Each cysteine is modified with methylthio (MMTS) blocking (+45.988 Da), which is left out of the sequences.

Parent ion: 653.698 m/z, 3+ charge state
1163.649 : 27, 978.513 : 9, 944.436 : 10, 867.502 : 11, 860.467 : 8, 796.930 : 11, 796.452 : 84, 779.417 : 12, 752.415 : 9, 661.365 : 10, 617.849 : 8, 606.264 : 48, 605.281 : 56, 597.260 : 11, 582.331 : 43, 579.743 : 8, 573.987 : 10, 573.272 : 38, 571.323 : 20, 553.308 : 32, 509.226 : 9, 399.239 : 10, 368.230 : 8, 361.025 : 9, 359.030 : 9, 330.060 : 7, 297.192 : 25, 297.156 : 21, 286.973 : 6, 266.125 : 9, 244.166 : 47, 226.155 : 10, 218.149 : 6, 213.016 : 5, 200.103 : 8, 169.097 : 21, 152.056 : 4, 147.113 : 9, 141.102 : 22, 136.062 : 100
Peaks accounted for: y2 244.166 | y12++ 582.331 | internal-PKGAQA 553.308 | y12 1163.649 | y3-H2O 297.192 | a2 141.102 | b2 169.097 | internal-PAQ 297.156 | y6 571.323 | y9 867.502 | y2-H2O 226.155 | y14++ 661.365 | y18+++ 573.987 | y1 147.113 | y13++ 617.849 | b4 368.230
Proposed peptide: APAKAQASAPAQAPKGAQAPK
Confidence: confident
Also possible: none
PTMs: none; Molecular formula: C85H143N27O26; Backbone bonds with an ion: 10 of 20; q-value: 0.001; Protein: Large ribosomal subunit protein eL29 (Rpl29, P47915)

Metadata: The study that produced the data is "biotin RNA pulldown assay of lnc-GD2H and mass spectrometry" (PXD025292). The sample material stems from Mus musculus. Protein cleavage by trypsin. The mass spectrometer was Q Exactive.